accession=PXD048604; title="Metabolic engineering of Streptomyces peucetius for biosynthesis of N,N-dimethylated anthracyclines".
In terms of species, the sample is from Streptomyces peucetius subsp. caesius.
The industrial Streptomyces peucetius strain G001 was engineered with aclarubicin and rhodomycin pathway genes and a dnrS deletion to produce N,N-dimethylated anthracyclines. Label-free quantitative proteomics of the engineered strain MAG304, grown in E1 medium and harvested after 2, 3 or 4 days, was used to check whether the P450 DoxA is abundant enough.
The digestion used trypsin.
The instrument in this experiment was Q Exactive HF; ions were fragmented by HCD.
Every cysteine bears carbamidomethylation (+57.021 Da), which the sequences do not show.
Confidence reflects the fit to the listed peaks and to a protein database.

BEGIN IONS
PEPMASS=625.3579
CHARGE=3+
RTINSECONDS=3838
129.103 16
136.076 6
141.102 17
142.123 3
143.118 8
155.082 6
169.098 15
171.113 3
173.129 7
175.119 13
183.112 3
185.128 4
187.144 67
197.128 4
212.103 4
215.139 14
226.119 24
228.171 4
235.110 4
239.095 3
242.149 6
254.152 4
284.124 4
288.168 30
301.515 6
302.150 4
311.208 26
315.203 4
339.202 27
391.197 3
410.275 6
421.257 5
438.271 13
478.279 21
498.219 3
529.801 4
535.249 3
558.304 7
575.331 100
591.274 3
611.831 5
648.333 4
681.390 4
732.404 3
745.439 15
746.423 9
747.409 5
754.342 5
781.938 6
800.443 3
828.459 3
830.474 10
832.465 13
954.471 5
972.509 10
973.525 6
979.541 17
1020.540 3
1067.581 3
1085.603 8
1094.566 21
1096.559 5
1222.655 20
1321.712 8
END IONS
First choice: TLPAGLVKDFSGLPGFVR
Confidence in the match: almost certain
Mods: none; Formula: C88H140N22O23; Share of listed intensity explained: 75%; Bond coverage: 13 of 17; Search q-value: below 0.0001; Neutral mass: 1873.052 Da; Order not fixed by the main ion series: T1-L2, G5-L6, G12-L13, F16-V17
Matched peaks: 141.102: int(PA-CO); 143.118: int(GL-CO); 155.082: int(PG); 169.098: int(PA); 171.113: int(GL); 175.119: y1; 187.144: a2; 197.128: b2-H2O; 215.139: b2; 226.119: int(PAG); 228.171: int(VK); 235.110: int(FS); 242.149: int(AGL); 288.168: y5 2+; 302.150: int(PGF); 339.202: int(LPAG); 391.197: int(KDF); 421.257: y3; 438.271: int(PAGLV); 478.279: y4; 558.304: y5-NH3; 575.331: y5; 611.831: y11 2+; 745.439: y7; 746.423: y14 2+; 781.938: y15 2+; 830.474: y16 2+; 832.465: y8; 979.541: y9; 1094.566: y10; 1222.655: y11; 1321.712: y12